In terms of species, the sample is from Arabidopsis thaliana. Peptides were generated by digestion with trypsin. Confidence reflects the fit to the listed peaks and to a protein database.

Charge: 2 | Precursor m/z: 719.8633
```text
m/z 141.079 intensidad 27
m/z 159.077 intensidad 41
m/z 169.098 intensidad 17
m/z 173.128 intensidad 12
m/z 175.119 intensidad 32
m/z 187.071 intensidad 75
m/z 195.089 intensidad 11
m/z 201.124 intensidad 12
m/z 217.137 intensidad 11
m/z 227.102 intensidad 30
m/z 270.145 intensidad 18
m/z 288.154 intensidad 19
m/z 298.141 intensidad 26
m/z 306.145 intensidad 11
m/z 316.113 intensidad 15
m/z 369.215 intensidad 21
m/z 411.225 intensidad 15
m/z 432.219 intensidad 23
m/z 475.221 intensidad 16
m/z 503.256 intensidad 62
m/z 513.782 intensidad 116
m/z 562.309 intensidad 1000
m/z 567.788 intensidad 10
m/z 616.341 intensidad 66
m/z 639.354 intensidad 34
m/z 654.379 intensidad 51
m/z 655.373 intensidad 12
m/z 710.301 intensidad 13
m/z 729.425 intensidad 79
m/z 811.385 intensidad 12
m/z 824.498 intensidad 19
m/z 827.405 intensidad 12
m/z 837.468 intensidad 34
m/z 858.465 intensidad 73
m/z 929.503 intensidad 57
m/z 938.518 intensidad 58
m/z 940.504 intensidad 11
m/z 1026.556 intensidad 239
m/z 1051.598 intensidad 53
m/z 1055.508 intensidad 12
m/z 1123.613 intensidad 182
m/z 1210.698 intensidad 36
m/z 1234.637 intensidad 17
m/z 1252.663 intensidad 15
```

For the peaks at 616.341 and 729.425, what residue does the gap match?
The distance between the peaks is 113.084, which fits the residue mass of leucine or isoleucine (L/I), 113.084.

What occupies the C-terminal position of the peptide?
Arginine, R.

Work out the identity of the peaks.
175.119 y1 | 432.219 y3 | 503.256 y4 | 616.341 y5 | 729.425 y6 | 858.465 y7 | 929.503 y8 | 1026.556 y9 | 513.782 y9 2+ | 1123.613 y10 | 562.309 y10 2+ | 187.071 b2 | 316.113 b3 | 710.301 b7 | 1234.637 y11-H2O | 159.077 a2 | 169.098 PA internal | 227.102 EP internal | 298.141 PAE internal | 411.225 PAEL internal

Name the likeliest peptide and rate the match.
GEEPPAELLAQER, probability 99%

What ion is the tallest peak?
m/z 562.309 is y10 2+: the last 10 residues (PPAELLAQER), charge 2+.

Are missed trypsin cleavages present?
No site was missed.

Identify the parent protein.
Splicing factor Cactin (CTN, F4I2J8), residues 359 to 371; number of other genes with the same peptide: 2.

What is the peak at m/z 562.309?
For m/z 562.309, the assignment is y10 2+: the last 10 residues (PPAELLAQER), charge 2+.